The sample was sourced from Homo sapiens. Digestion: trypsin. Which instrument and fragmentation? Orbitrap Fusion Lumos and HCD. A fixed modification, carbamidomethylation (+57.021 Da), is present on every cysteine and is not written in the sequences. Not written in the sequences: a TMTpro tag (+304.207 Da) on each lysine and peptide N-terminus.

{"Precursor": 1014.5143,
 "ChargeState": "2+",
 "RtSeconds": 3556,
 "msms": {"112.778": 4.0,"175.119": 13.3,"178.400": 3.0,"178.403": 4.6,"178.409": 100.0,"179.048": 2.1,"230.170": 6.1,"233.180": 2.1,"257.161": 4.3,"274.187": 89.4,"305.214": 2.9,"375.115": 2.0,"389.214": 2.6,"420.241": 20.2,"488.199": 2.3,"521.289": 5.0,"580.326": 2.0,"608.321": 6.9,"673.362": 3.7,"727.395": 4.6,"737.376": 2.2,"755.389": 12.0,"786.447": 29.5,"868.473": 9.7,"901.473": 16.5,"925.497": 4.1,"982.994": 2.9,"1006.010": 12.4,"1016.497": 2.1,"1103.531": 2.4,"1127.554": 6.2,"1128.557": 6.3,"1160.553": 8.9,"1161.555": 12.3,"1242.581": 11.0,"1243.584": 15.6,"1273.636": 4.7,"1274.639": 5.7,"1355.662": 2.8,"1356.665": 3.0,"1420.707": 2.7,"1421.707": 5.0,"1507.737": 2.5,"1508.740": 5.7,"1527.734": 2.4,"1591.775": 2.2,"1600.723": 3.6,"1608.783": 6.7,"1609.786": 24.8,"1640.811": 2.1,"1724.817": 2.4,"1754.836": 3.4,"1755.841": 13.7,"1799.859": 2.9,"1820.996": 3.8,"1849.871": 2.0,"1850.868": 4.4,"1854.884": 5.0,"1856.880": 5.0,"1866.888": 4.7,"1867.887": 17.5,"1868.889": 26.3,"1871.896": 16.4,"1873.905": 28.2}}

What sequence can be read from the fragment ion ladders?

The precursor ion (m/z 1014.5143, charge 2+) has a neutral mass of 2027.014 Da.

Take water plus a proton (19.018) as the start and read the y series from the C-terminus:
y1 175.119: +156.101 = R
y2 274.187: +99.068 = V
y3 389.214: +115.027 = D
y 673.362: +284.148 = a gap that may be Q + R (this step gives no order)
y 786.447: +113.085 = L/I
y 901.473: +115.026 = D
y 1016.497: +115.024 = D
y 1103.531: +87.034 = S
y 1160.553: +57.022 = G
y 1273.636: +113.083 = L/I
y 1420.707: +147.071 = F
y 1507.737: +87.030 = S
y 1608.783: +101.046 = T
The last y ion falls 419.24 short of MH+, which corresponds to D with the terminal +304.21

b ions read from the N-terminal end; the starting point is a proton (1.007):
b1 420.241: +419.234 = D with the terminal +304.21
b2 521.289: +101.048 = T
b3 608.321: +87.032 = S
b4 755.389: +147.068 = F
b5 868.473: +113.084 = L/I
b6 925.497: +57.024 = G
b8 1127.554: +202.057 = a gap that may be D + S (this step gives no order)
b9 1242.581: +115.027 = D
b10 1355.662: +113.081 = L/I
b 1754.836: +399.174 = a gap, not read here
Difference between MH+ less water and the last b ion: 255.17 = a gap that may be R + V (this step gives no order)

From these steps alone: DTSFLGSDDL[284.148]DVR. Mass does not tell L from I, so L stands for either.

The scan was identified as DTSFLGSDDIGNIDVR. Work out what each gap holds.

284.148: GNI, 284.148 by calculation
Whole peptide: calculated 2027.013 Da, measured 2027.014.

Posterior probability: 0.99
Fragment annotation: y1 175.119, y2-NH3 257.161, y2 274.187, tag ion 305.214, internal-GSDD 375.115, y3 389.214, b1 420.241, b2 521.289, a3 580.326, b3 608.321, y6 673.362, a4 727.395, b4-H2O 737.376, b4 755.389, y7 786.447, b5 868.473, y8 901.473, b6 925.497, y9 1016.497, y10 1103.531, b8 1127.554, b8 13C 1128.557, y11 1160.553, y11 13C 1161.555, b9 1242.581, b9 13C 1243.584, y12 1273.636, y12 13C 1274.639, b10 1355.662, b10 13C 1356.665, y13 1420.707, y14 1507.737, y15 1608.783, b14 1754.836